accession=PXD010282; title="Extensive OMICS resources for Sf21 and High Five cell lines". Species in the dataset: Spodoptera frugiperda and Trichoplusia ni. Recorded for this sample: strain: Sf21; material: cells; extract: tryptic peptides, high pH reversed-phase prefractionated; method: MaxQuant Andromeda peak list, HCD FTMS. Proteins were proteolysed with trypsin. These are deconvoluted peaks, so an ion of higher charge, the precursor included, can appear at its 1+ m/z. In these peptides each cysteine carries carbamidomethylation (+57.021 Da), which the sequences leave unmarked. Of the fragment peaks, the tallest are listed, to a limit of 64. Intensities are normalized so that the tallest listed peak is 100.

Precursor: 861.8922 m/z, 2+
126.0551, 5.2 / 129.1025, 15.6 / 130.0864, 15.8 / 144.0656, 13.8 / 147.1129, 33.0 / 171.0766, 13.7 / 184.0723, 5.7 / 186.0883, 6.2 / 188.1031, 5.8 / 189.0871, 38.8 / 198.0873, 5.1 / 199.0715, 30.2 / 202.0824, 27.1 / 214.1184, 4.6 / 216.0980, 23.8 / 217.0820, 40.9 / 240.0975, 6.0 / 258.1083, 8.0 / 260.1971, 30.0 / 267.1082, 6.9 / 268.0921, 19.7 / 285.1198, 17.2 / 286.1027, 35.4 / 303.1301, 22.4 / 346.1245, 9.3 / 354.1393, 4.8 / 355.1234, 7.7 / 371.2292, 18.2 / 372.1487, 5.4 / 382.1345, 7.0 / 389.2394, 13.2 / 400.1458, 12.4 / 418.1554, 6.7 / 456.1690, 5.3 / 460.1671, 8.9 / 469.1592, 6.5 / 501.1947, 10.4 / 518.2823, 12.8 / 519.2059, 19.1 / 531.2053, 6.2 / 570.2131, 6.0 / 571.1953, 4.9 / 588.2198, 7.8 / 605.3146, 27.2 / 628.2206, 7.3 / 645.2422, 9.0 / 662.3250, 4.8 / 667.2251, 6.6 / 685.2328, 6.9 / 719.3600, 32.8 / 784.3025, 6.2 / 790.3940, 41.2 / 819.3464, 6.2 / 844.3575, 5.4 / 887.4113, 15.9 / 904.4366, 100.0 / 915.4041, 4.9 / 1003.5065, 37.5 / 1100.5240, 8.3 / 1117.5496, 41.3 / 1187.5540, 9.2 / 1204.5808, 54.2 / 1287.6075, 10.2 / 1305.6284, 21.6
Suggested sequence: DTSNTSNVNANSEEIK [99%]
Mods: none
Chemical formula: C67H111N21O32
Calculated mass: 1721.7704 Da
Error: -0.3 ppm
Intensity explained: 82%
Backbone bonds with an ion: 13 of 15
From protein: RNA polymerase II subunit B1 CTD phosphatase RPAP2 homolog (LOC118262983, A0A9R0CVK7)
Position in protein: 245-260
Organism: Spodoptera frugiperda
Matched peaks:
147.1129  y1
260.1971  y2
389.2394  y3
518.2823  y4
605.3146  y5
719.3600  y6
790.3940  y7
904.4366  y8
1003.5065  y9
1117.5496  y10
1204.5808  y11
1305.6284  y12
217.0820  b2
418.1554  b4
519.2059  b5
819.3464  b8
129.1025  y1-H2O
130.0864  y1-NH3
371.2292  y3-H2O
887.4113  y8-NH3
1100.5240  y10-NH3
1187.5540  y11-NH3
1287.6075  y12-H2O
199.0715  b2-H2O
286.1027  b3-H2O
400.1458  b4-H2O
501.1947  b5-H2O
189.0871  a2
184.0723  SN-H2O internal
186.0883  NA internal
188.1031  NT-CO internal
198.0873  NT-H2O internal
202.0824  SN internal
214.1184  NV internal
216.0980  NT internal
285.1198  TSN-H2O internal
303.1301  TSN internal
346.1245  SEE internal
460.1671  NSEE internal